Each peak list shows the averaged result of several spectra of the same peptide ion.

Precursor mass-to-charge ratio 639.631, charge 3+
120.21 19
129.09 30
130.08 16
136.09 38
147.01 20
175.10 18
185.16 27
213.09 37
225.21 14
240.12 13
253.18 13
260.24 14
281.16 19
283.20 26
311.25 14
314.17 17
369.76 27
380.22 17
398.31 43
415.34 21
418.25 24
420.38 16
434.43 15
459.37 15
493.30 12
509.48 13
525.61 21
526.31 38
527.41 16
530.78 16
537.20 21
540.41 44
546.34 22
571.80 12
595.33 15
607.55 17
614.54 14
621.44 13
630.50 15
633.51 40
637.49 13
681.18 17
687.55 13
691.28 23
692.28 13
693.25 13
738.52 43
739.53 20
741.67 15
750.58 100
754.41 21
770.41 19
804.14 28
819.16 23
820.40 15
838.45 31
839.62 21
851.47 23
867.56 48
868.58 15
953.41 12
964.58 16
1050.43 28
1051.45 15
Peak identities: 281.16 [y2 +FD], 418.25 [y3 +H], 691.28 [y6 +SAD], 838.45 [y7 +F], 953.41 [y8 +D], 1050.43 [y9 +P], 136.09 [b2++ +RL], 398.31 [b3 +Q], 738.52 [b6 +KPD], 369.76 [b6++], 867.56 [b7 +E], 434.43 [b7++], 964.58 [b8 +P], 540.41 [b9++ +D], 693.25 [b12++ +FSA], 750.58 [b13++ +D], 819.16 [b14++ +H], 253.18 [b2-NH3], 129.09 [a1], 120.21 [Imm-F], 692.28 [y6 M+1], 739.53 [b6 M+1], 839.62 [y7 M+1], 868.58 [b7 M+1], 1051.45 [y9 M+1]
Matches:
1. RLQKPDEPDFSADHFD, confident
Elemental formula: C84H121N23O29
Stretches of unproven order: R1-L2, K4-D6, S11-A12, F15-D16

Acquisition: The material is from Zea mays. The experiment used HCD for fragmentation. MS2 resolution: low (0.5 m/z tolerance).